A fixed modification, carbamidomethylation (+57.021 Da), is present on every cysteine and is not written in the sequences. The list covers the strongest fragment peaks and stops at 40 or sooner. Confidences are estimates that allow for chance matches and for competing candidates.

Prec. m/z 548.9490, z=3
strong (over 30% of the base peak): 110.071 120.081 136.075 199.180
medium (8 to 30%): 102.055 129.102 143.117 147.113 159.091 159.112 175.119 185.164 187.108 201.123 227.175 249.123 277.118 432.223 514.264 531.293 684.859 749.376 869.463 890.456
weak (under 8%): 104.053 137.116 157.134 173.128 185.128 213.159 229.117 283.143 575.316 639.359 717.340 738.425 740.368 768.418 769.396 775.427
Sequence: FEEVLHN[+0.9840]SIEASLR
Assignment confidence: almost certain, 99%
PTMs: deamidation on N7
Chemical formula: C72H113N19O25
Calculated monoisotopic mass: 1643.8155 Da
Mass error: +5.9 ppm
Bonds covered: 7 of 13
Protein match: Protein GREB1 (GREB1, Q4ZG55)
Residues: 14-27
Protein's organism: Homo sapiens
Neutral mass: 1643.825 Da
Peak annotations: 102.055 imm(E), 110.071 imm(H), 120.081 imm(F), 173.128 internal SI-28, 175.119 y1, 185.164 internal VL-28, 201.123 internal SI, 213.159 internal VL, 229.117 internal EV, 249.123 a2, 277.118 b2, 514.264 y9(2+), 575.316 y5, 684.859 y12(2+), 740.368 y13-18(2+), 749.376 y13(2+), 775.427 y7, 890.456 y8

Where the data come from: Sample species: Homo sapiens. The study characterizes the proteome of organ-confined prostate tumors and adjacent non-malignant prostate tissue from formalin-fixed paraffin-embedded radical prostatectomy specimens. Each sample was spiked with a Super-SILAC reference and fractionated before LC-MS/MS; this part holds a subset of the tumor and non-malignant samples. Recorded for this sample: material: prostate tissue (FFPE radical prostatectomy); extract: whole cell protein extract, SAX fractionated; method: Super-SILAC spike-in reference, Q Exactive. Proteolysis was carried out with trypsin. Peptides were fragmented with HCD.